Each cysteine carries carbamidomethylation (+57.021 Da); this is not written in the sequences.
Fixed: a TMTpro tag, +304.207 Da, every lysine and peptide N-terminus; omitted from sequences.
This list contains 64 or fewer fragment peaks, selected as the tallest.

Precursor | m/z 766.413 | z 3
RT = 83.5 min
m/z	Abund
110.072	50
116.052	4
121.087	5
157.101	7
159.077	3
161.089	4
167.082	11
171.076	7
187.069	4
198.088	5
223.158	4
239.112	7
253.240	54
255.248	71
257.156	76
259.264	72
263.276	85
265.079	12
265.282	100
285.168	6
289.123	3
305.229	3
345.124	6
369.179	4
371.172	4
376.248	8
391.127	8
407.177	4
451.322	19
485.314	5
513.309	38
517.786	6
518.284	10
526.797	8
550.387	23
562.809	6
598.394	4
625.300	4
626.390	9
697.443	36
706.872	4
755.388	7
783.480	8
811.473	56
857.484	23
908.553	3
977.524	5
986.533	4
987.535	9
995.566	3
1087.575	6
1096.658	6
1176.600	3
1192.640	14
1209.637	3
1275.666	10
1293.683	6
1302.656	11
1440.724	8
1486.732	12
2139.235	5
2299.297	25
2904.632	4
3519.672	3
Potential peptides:
* AHIANPSGASTECFVK (99%)
Formula: C88[13C]14H163N23[15N]4O30S
Calculated monoisotopic mass: 2296.2131 Da
Matched intensity: 44%
Bond coverage: 12 of 15
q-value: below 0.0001
Measured neutral mass: 2296.217 Da
Stretches of unproven order: P6-S7, A9-S10, C13-F14
Ion assignments: b2++ = 257.156, b5 = 811.473, imm(H) = 110.072, b2 = 513.309, b4 = 697.443, y4 = 857.484, y2 = 550.387, y1 = 451.322, b10-H2O = 1192.640, y11 = 1486.732, y9 = 1302.656, b8-NH3++ = 518.284, b3 = 626.390, b8++ = 526.797, b12 = 1440.724, a5 = 783.480, b1 = 376.248, int. TEC = 391.127, b11-H2O = 1293.683, b8-H2O++ = 517.786, y6 = 1087.575, a2 = 485.314, int. CFV = 407.177, a3 = 598.394, y5 = 986.533, b7 = 995.566, int. AS = 159.077

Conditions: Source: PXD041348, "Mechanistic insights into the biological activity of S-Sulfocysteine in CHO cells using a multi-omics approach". The sample was sourced from Cricetulus griseus. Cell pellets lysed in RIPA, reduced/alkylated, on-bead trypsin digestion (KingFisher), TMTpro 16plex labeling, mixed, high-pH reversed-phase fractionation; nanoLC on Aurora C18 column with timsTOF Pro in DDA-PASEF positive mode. Sample details: run type: fraction series; strain: CHO-K1 GS; material: cells; extract: tryptic peptides, high pH reversed-phase fraction; fraction: fraction 3. Proteins were proteolysed with trypsin. What were the spectra measured on? timsTOF Pro.